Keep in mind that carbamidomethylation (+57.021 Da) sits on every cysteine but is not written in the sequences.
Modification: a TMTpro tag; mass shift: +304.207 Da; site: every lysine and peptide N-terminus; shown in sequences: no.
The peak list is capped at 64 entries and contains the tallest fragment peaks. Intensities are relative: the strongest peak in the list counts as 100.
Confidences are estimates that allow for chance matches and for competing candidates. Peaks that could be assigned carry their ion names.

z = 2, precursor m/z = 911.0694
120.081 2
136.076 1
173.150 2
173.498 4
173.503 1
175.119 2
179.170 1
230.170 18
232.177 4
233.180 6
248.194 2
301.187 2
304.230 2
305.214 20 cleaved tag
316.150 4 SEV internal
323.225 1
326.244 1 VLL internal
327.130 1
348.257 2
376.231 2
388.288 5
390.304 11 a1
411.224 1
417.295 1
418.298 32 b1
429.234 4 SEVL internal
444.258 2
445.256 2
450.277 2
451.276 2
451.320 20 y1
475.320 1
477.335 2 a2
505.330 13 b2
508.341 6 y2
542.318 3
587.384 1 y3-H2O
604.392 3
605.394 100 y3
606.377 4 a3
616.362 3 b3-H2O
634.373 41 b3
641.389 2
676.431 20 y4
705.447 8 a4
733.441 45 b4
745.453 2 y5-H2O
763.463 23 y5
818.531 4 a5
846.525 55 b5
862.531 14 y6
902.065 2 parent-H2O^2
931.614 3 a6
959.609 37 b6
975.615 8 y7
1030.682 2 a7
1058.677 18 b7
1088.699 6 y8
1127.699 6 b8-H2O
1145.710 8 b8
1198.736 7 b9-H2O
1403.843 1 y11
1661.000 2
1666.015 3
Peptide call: LSEVLLVSAPGK
Certainty: firm
Other possibilities: none in contention
Formula: C71[13C]14H147N15[15N]4O23 | Monoisotopic mass: 1820.1268 Da | Precursor mass error: -1.4 ppm | Matched intensity: 87% | Cleavages seen: 11 of 11 | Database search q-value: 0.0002 | Order taken from the database: none

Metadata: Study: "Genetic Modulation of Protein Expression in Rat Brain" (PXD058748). Sampled organism(s): Rattus norvegicus. Sample details: material: whole brain. Proteolysis: trypsin. The fragmentation method was HCD, and the measurements were made on Orbitrap Fusion.